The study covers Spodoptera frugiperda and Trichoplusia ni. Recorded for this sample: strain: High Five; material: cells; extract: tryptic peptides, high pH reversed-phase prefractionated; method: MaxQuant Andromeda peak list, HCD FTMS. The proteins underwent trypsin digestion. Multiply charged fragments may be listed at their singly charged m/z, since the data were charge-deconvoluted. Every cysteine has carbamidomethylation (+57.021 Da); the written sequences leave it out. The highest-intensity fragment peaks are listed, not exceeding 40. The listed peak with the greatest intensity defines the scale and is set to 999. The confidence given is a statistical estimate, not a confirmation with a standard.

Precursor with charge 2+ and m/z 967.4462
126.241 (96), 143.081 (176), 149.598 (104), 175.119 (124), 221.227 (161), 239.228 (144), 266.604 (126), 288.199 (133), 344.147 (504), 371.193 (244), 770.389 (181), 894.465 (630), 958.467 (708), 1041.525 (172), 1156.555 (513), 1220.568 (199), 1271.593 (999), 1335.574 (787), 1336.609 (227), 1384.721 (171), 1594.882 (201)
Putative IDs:
1) AALDDIDDFTSSFTM[+15.9949]IR (prob. 99%)
Modifications: oxidation on M15; Elemental formula: C83H128N20O31S; Mass error: +0.2 ppm; Explained intensity: 71%; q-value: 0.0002; Source protein: ADP-ribosylation factor GTPase-activating protein 3 (LOC113500324, A0A7E5W8B3); Position in protein: 305-321; Species: Trichoplusia ni; Precursor neutral mass: 1932.878 Da; Order taken from the database: L3-D4, D5-I6, D8-F9, T10-S11, S12-M15
Peak identities: b2 at 143.081, y1 at 175.119, y2 at 288.199, int LDD at 344.147, b4 at 371.193, y6 at 770.389, y8-CH4SO at 894.465, y8 at 958.467, y10 at 1220.568, y11-CH4SO at 1271.593, y11 at 1335.574